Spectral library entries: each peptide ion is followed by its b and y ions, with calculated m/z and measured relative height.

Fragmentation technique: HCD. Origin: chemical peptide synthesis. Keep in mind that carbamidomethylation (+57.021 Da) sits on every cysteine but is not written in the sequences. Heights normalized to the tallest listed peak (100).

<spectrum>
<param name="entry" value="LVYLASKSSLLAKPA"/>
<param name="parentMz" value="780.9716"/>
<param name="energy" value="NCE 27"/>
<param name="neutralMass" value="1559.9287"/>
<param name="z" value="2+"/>
<Mz>187.1077 213.1598 315.2027 376.2231 386.2398 489.3072 499.3239 536.8217 560.3442 588.3553 593.3637 623.8739 647.3763 674.8954 687.9214 699.4399 736.4478 775.4713 786.4720 862.5033 914.5670 1001.5990 1062.6194 1072.6361 1175.7035 1185.7201 1246.7406 1348.7834 1374.8356</Mz>
<rel>100 23 22 30 6 10 3 3 9 5 4 3 5 26 8 3 9 4 4 5 4 13 13 14 20 6 43 6 27</rel>
<annotation>"y2" "b2" "y3" "b3" "y4" "b4" "y5" "y11^2" "b5" "b11^2" "y12^2" "b12^2" "b6" "y13^2" "b13^2" "y7" "b14^2" "b7" "y8" "b8" "y9" "y10" "b10" "y11" "b11" "y12" "b12" "y13" "b13"</annotation>
</spectrum>

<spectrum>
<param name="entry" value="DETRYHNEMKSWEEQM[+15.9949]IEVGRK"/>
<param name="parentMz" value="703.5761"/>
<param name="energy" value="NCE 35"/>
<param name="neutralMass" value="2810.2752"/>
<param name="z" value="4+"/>
<Mz>147.1128 230.1555 245.0768 326.1797 351.2189 360.2354 401.6776 458.6990 459.3038 502.2256 523.2203 588.3464 588.7405 612.5933 652.7880 655.2795 665.2889 696.3041 701.4304 704.2913 789.3437 802.3478 818.4116 848.4658 853.8650 883.9318 916.3907 918.3863 982.4156 1045.4333 1176.4739 1304.5688</Mz>
<rel>22 5 13 4 4 29 17 38 64 12 56 100 12 11 10 9 16 12 53 7 5 33 6 15 18 5 9 16 9 14 15 4</rel>
<annotation>"y1" "y4^2" "b2" "y8^3" "y6^2" "y3" "b6^2" "b7^2" "y4" "b4" "b8^2" "y5" "b9^2" "b14^3" "b10^2" "b15^3" "b5" "b11^2" "y6" "b16^3" "b12^2" "b6" "y13^2" "y7" "b13^2" "y14^2" "b7" "b14^2" "b15^2" "b8" "b9" "b10"</annotation>
</spectrum>

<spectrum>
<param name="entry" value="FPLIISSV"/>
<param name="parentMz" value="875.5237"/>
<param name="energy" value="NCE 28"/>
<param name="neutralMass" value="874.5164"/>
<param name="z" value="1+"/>
<Mz>205.1183 245.1284 292.1503 358.2125 405.2344 471.2966 518.3184 584.3807 671.4127 728.4553 758.4447</Mz>
<rel>3 20 7 78 3 100 6 50 15 6 5</rel>
<annotation>"y2" "b2" "y3" "b3" "y4" "b4" "y5" "b5" "b6" "y7" "b7"</annotation>
</spectrum>